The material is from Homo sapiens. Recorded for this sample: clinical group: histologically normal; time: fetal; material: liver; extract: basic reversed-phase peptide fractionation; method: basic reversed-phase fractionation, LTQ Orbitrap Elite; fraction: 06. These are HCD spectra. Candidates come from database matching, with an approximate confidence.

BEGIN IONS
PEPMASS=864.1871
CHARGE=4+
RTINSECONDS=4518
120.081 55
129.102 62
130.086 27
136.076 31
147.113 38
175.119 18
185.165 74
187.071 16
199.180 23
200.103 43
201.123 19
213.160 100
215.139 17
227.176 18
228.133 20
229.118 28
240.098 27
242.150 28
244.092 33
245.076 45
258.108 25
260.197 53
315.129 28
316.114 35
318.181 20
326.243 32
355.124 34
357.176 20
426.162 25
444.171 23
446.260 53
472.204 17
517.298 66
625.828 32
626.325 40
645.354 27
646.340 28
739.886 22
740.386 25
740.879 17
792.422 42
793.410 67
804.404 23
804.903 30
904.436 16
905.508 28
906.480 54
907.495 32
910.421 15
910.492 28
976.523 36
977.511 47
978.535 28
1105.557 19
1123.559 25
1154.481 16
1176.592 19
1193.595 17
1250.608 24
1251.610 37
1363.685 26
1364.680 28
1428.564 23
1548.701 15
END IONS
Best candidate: VLLQANRDPDAGIDEAQVEQDAQALFQAGELK at M+1 (0.30) / VLLQANRDPDAGIDEAQ(+0.98)VEQDAQALFQAGELK (0.20) / VLLQAN(+0.98)RDPDAGIDEAQVEQDAQALFQAGELK (0.10) / VLLQANRDPDAGIDEAQVEQ(+0.98)DAQALFQAGELK (0.10)
Precursor neutral mass: 3452.719 Da (M+1 peak)
Peaks accounted for (first sequence):
147.11  y1
260.20  y2
446.26  y4
517.30  y5
645.35  y6
792.42  y7
905.51  y8
213.16  b2
326.24  b3
625.83  b12^2
739.89  b14^2
804.40  b15^2
129.10  y1-H2O
130.09  y1-NH3
1105.56  b10-NH3
1176.59  b11-NH3
185.17  a2
240.10  internal AGE-H2O
242.15  internal AGI
244.09  internal DAG
258.11  internal AGE
315.13  internal QDA
316.11  internal DEA
357.18  internal QVE
444.17  internal DEAQ
472.20  internal VEQD
120.08  imm. F
626.33  b12^2 13C
740.39  b14^2 13C
804.90  b15^2 13C